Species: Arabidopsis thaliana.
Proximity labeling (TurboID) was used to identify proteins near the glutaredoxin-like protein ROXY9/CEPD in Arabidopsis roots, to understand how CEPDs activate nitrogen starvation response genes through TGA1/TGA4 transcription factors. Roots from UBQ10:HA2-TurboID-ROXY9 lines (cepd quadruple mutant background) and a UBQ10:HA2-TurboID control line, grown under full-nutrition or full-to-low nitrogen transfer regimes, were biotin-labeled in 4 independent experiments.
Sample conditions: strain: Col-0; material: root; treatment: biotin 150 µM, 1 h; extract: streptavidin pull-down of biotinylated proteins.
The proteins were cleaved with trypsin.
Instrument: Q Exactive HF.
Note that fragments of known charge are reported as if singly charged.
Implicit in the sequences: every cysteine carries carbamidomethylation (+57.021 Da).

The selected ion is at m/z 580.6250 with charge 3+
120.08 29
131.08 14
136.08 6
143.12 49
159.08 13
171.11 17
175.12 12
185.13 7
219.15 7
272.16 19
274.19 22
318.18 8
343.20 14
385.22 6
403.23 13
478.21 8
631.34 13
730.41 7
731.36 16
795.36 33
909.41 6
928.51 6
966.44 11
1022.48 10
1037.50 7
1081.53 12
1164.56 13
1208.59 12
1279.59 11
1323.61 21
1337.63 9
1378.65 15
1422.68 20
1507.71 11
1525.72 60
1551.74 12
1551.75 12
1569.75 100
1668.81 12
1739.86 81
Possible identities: {"AVFVDLEPTVIDEVR + a potassium ion in place of a proton (+37.956 Da) (site open)": "high, 90%"}
Measured neutral mass: 1738.853 Da
Fragment matches: 120.08: imm F; 143.12: a2; 171.11: b2; 175.12: y1; 274.19: y2; 318.18: b3; 385.22: y3-H2O; 403.23: y3; 631.34: y5; 730.41: y6; 909.41: b8; 928.51: y8; 1208.59: y10; 1323.61: y11; 1337.63: b12; 1422.68: y12; 1551.74: y13-H2O; 1569.75: y13; 1668.81: y14; 1739.86: prec